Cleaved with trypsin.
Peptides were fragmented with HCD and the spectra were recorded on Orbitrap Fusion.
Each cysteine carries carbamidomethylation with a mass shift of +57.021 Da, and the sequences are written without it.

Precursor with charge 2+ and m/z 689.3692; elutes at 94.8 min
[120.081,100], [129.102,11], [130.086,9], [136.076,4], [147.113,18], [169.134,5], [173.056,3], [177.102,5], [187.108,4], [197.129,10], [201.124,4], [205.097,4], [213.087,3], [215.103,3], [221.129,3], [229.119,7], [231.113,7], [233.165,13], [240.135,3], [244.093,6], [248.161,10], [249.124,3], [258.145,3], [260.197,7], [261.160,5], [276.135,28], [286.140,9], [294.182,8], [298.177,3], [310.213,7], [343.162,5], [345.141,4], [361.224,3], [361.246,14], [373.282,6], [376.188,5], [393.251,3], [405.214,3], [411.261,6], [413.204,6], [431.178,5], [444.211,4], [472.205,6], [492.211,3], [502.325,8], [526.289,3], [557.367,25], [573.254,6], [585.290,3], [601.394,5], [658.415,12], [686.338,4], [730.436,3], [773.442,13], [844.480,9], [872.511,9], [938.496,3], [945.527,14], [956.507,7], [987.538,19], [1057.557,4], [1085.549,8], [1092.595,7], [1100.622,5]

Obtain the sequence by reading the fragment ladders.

A precursor at m/z 689.3692 with charge 2+ means a neutral mass of 1376.724 Da.

y series, C-terminal end first, starting from the mass of water plus a proton (19.018):
y1 147.113: +128.095 = K
y2 260.197: +113.084 = L/I
y3 373.282: +113.085 = L/I
y4 502.325: +129.043 = E
y5 601.394: +99.069 = V
y6 730.436: +129.042 = E
y7 844.480: +114.044 = N
y8 945.527: +101.047 = T
y9 1092.595: +147.068 = F
Last y -> MH+ (whole peptide): 285.14 = a gap, perhaps E + R, or V + W

The b ladder begins at 1.007 (a proton) and is read from the N-terminus:
b2 173.056: +172.049 = a gap, perhaps D + G
b3 286.140: +113.084 = L/I

What the steps support is [gap 172.049]LFTNEVELLK; they leave the rest open. Each L may be isoleucine.

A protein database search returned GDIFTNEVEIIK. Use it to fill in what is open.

172.049: GD, 172.048 by calculation
Its calculated mass is 1376.719 Da, and the precursor gives 1376.724.

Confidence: secure
Fragment assignments: y1 = 147.113 | y2 = 260.197 | y3 = 373.282 | y4 = 502.325 | y5 = 601.394 | y6 = 730.436 | y7 = 844.480 | y8 = 945.527 | y9 = 1092.595 | b2 = 173.056 | b3 = 286.140 | y1-H2O = 129.102 | y1-NH3 = 130.086 | a3 = 258.145 | int NEV = 343.162 | int TNE = 345.141 | int DIF = 376.188 | int TNEV = 444.211 | int NEVE = 472.205 | int FTNE = 492.211 | imm(F) = 120.081
Probably mixed in: AGFLDVDTPVLTK, charge 2, m/z 688.38; its peaks: y2 = 248.161 | b3 = 276.135 | y3 = 361.246 | y5 = 557.367 | y6 = 658.415 | y7 = 773.442 | y8 = 872.511 | y9 = 987.538 | y10 = 1100.622